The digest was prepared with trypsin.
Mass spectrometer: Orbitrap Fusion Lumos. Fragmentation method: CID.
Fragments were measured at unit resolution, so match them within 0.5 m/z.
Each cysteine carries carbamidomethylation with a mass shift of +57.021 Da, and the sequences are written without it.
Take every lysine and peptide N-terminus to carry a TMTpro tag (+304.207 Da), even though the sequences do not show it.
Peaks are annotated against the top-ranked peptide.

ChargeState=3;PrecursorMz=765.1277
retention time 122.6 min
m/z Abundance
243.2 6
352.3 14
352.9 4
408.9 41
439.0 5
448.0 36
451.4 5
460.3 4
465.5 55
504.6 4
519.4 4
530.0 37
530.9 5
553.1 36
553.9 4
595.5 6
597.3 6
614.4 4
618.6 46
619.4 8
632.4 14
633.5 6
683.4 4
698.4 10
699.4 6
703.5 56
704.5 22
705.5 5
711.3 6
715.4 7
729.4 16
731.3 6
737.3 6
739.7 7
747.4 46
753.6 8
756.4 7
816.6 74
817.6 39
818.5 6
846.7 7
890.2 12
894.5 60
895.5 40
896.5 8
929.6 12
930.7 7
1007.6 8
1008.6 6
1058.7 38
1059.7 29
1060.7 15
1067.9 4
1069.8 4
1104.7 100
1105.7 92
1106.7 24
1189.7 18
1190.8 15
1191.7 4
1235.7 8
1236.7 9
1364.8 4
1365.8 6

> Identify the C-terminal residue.
R, that is, arginine.

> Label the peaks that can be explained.
460.3 y4; 597.3 y5 +H; 698.4 y6 +T; 894.5 y8 +PV; 448.0 y8(2+); 1007.6 y9 +L; 504.6 y9(2+); 1104.7 y10 +P; 553.1 y10(2+); 1235.7 y11 +M; 618.6 y11(2+); 1364.8 y12 +E; 519.4 b2 +IT; 632.4 b3 +I; 703.5 b4 +A; 352.3 b4(2+); 816.6 b5 +L; 408.9 b5(2+); 929.6 b6 +L; 465.5 b6(2+); 1058.7 b7 +E; 530.0 b7(2+); 1189.7 b8 +M; 614.4 b3-H2O; 633.5 b3 M+1; 704.5 b4 M+1; 817.6 b5 M+1; 895.5 y8 M+1; 930.7 b6 M+1; 1008.6 y9 M+1; 1059.7 b7 M+1; 1190.8 b8 M+1

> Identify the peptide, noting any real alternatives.
ITIALLEMPLPVTHSVVR
Certainty: 99%

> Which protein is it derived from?
Alpha-1-macroglobulin (A1m, Q63041), residues 1120 to 1137 (shared; other genes: 1).

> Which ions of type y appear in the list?
y4, y5, y6, y8, y9, y10, y11 and y12.

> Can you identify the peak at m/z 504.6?
Ion y9(2+) is the peak at m/z 504.6: the last 9 residues (LPVTHSVVR), charge 2+.